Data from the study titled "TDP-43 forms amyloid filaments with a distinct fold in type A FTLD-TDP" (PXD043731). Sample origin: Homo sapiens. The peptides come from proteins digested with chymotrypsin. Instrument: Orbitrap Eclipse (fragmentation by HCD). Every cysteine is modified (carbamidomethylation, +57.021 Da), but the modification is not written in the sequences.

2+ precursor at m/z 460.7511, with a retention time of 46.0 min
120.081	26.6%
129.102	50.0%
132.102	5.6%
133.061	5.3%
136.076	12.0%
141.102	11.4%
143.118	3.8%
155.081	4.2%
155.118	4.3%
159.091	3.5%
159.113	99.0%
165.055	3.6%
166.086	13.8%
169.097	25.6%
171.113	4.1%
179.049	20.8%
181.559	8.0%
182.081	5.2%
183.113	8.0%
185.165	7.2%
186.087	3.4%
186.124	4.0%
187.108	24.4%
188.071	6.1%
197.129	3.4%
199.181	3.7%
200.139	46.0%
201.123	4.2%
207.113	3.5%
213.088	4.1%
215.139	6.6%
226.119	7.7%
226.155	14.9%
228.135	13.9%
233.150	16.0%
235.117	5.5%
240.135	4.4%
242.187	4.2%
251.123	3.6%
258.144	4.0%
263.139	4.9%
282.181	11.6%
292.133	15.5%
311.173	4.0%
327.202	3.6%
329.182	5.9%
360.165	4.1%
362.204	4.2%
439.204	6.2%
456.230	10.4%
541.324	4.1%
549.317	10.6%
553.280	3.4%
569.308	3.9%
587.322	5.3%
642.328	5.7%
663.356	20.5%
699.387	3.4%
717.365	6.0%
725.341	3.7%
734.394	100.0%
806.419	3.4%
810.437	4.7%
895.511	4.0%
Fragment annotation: [(120.081, "immonium F"), (143.118, "VA-CO internal"), (159.113, "a(2)"), (166.086, "y(1)"), (169.097, "b(2)-H2O"), (171.113, "VA internal"), (186.087, "AN internal"), (187.108, "b(2)"), (240.135, "b(3)-H2O"), (258.144, "b(3)"), (456.230, "ANNR internal"), (549.317, "y(4)"), (642.328, "b(6)"), (663.356, "y(5)"), (717.365, "y(6)-NH3"), (734.394, "y(6)")]
Hits:
1. SVANNRLF - 0.99
Chemical formula: C40H65N13O12 | Monoisotopic mass: 919.4876 Da | Share of listed intensity explained: 48% | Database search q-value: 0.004 | Order taken from the database: S1-V2, N5-R6